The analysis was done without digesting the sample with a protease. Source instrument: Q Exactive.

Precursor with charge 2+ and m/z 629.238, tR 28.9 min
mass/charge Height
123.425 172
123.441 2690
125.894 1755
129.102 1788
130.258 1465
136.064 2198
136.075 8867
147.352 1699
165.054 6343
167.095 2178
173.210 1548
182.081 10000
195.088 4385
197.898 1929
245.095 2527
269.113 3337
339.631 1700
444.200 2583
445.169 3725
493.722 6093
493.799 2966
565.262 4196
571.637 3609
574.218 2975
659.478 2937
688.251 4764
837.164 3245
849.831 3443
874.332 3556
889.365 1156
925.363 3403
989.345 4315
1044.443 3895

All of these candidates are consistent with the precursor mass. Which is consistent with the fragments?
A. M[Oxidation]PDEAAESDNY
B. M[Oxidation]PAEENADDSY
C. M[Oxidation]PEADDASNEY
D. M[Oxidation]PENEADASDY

B; M[Oxidation]PAEENADDSY. In terms of matched b and y ions, the counts are 2 for A, 8 for B, 3 for C and 4 for D.

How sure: firm
Peak labels: 136.075 imm(Y) | 182.081 y1+ | 245.095 b2+ | 269.113 y2+ | 445.169 b4+ | 574.218 b5+ | 688.251 b6+ | 874.332 b8+ | 989.345 b9+